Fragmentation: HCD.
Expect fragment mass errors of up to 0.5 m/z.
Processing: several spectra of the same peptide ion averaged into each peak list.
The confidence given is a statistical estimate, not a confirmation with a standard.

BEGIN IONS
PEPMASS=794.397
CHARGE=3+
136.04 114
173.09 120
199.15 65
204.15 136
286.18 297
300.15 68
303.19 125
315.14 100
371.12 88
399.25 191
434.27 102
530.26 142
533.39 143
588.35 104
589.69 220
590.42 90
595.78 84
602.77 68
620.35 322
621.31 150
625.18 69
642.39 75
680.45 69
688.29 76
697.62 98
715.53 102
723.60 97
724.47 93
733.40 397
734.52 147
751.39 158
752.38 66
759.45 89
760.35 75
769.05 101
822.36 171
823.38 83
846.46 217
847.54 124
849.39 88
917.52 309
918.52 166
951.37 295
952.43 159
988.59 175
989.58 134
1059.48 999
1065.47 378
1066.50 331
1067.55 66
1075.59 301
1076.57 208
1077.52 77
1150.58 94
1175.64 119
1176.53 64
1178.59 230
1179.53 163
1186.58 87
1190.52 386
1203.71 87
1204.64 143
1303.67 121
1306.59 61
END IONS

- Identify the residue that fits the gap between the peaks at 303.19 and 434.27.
  Gap of 131.08 observed, consistent with residue mass 131.04 for methionine (M).

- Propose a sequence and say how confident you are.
  SRNETYAENLQSAAIIGEMVGK
Estimated confidence: almost certain
Alternative assignments: nothing close

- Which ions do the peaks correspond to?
    136.04 Imm-Y
  204.15 y2
  286.18 y3-NH3
  303.19 y3
  434.27 y4
  533.39 b9++
  588.35 b5
  589.69 b10++
  602.77 y12++
  620.35 y6
  621.31 y6 isotope
  688.29 b12-H2O++
  697.62 b12++
  733.40 y7
  734.52 y7 isotope
  751.39 b6
  752.38 b6 isotope
  759.45 b14-H2O++ or y21-H2O+++
  822.36 b7
  823.38 b7 isotope
  846.46 y8
  847.54 y8 isotope
  917.52 y9
  918.52 y9 isotope
  951.37 b8
  952.43 b8 isotope
  988.59 y10
  989.58 y10 isotope
  1065.47 b9
  1075.59 y11
  1076.57 y11 isotope
  1150.58 a10
  1178.59 b10
  1179.53 b10 isotope
  1186.58 y12-NH3
  1203.71 y12
  1306.59 b11

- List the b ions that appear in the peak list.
  b5, b6, b7, b8, b9, b10, b11 and b12.

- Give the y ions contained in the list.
  y2, y3, y4, y6, y7, y8, y9, y10, y11 and y12.